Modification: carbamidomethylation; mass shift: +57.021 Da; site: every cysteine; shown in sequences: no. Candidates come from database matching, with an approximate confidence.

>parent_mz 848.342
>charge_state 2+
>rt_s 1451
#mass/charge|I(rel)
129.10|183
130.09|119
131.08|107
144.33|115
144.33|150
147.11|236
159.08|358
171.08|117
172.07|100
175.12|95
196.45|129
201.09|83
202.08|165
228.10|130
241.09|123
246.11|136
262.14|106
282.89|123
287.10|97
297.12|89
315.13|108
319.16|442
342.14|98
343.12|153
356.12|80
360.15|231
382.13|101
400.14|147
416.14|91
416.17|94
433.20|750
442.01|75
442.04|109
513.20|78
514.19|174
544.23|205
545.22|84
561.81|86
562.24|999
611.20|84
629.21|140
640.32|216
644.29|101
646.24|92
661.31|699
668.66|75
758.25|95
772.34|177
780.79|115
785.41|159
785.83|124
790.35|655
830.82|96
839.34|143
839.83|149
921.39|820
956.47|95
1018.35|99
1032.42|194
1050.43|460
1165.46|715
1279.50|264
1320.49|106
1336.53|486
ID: TGSNGNDEMEVENGDK
Posterior probability: 99%
Modifications: none
Elemental formula: C64H102N20O32S
Share of listed intensity explained: 79%
Backbone bonds with an ion: 14 of 15
Species: Sparus aurata
Precursor neutral mass: 1694.669 Da
Annotated peaks: 562.24 y5, 921.39 y8, 433.20 y4, 1165.46 y10, 661.31 y6, 790.35 y7, 1336.53 y12, 1050.43 y9, 319.16 y3, 159.08 b2, 1279.50 y11, 147.11 y1, 360.15 b4, 544.23 y5-H2O, 1032.42 y9-H2O, 129.10 y1-H2O, 772.34 y7-H2O, 514.19 b6-NH3, 202.08 internal SN, 343.12 b4-NH3, 839.83 precursor-NH3++, 400.14 b5-NH3, 839.34 precursor-H2O++, 629.21 b7-NH3, 246.11 b3, 228.10 b3-H2O, 130.09 y1-NH3, 131.08 a2, 262.14 y2, 644.29 y6-NH3, 172.07 internal NG, 342.14 b4-H2O, 287.10 internal GND, 758.25 b8-NH3, 416.17 y4-NH3, 646.24 b7, 416.14 internal GNDE, 545.22 y5-NH3, 513.20 b6-H2O

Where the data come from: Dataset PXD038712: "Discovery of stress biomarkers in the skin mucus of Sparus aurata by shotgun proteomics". Sample species: Sparus aurata. Sample conditions: material: skin mucus; treatment: hypoxia. The enzyme used for digestion was trypsin. Tandem mass spectra were obtained on Q Exactive.